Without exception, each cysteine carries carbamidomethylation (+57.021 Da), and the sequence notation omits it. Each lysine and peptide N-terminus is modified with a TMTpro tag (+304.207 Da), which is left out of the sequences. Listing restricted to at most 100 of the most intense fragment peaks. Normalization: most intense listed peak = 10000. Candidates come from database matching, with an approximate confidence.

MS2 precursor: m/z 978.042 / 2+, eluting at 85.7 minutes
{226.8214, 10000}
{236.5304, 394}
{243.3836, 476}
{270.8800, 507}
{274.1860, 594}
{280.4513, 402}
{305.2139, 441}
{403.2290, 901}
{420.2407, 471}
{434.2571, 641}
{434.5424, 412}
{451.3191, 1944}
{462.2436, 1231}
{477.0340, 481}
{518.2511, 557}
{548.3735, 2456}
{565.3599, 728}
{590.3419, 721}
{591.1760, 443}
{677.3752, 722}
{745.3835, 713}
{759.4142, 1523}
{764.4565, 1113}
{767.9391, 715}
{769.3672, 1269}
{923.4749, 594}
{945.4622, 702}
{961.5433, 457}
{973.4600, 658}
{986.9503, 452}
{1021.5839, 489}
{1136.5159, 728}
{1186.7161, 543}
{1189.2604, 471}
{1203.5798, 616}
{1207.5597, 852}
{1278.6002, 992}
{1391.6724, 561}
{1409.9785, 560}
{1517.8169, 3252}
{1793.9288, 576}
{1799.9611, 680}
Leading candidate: EGYDGFYAALLK
Confidence: 99%
Modifications: only the fixed ones; Molecular formula: C80[13C]14H141N15[15N]4O25; Backbone bonds with an ion: 9 of 11; From protein: Putative sun protein (sun, Q6MNX6); Location: 382-393; Protein's organism: Bdellovibrio bacteriovorus; Neutral mass: 1954.069 Da; Order taken from the database: G2-D4
Peak annotations: 305.21 is whole tag | 434.26 is b1 | 451.32 is y1 | 565.36 is y7²⁺ | 769.37 is b4 | 945.46 is a6 | 973.46 is b6 | 1136.52 is b7 | 1186.72 is y8 | 1207.56 is b8 | 1278.60 is b9 | 1391.67 is b10

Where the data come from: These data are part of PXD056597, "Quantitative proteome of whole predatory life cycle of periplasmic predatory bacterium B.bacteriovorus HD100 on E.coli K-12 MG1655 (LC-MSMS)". Organism(s): Bdellovibrio bacteriovorus HD100. Experimental condition: strain: HD100 and K-12 MG1655; material: cell pellet; genotype: wild type; medium: Ca/HEPES buffer. Peptides were produced with trypsin as the protease. Instrument = Orbitrap Fusion Lumos.